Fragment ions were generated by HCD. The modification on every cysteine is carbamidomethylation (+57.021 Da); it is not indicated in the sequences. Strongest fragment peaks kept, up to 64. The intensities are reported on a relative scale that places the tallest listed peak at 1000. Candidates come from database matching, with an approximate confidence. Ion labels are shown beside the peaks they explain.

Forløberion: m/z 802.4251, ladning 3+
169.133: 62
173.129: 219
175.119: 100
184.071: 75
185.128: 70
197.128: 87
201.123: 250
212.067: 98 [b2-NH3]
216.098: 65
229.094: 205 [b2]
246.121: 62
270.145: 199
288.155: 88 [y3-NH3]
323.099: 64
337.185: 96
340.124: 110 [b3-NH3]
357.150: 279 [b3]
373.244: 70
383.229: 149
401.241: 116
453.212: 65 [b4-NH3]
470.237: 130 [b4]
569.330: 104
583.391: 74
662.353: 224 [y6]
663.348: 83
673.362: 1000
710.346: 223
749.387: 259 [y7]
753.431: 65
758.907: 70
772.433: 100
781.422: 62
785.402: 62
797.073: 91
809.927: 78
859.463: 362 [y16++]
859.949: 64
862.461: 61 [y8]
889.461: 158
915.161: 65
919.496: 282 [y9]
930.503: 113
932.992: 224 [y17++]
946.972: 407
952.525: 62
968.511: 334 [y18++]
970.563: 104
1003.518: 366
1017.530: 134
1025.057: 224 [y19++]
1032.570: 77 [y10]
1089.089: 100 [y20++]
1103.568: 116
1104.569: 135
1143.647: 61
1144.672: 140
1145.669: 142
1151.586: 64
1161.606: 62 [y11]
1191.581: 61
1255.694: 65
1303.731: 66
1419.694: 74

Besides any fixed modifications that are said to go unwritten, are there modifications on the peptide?
Yes. Modification(s): oxidation on M19.

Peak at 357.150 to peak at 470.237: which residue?
The two peaks differ by 113.087; this matches leucine or isoleucine (L/I), residue mass 113.084.

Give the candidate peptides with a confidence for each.
NNQLAFDIAEKELGISPIM[+15.9949]TGK
Match confidence: near certain, 99%

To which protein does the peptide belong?
[F-actin]-monooxygenase MICAL3 (MICAL3, Q7RTP6), residues 578 to 599.

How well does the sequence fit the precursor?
+9.4 ppm, based on a calculated m/z of 802.4175.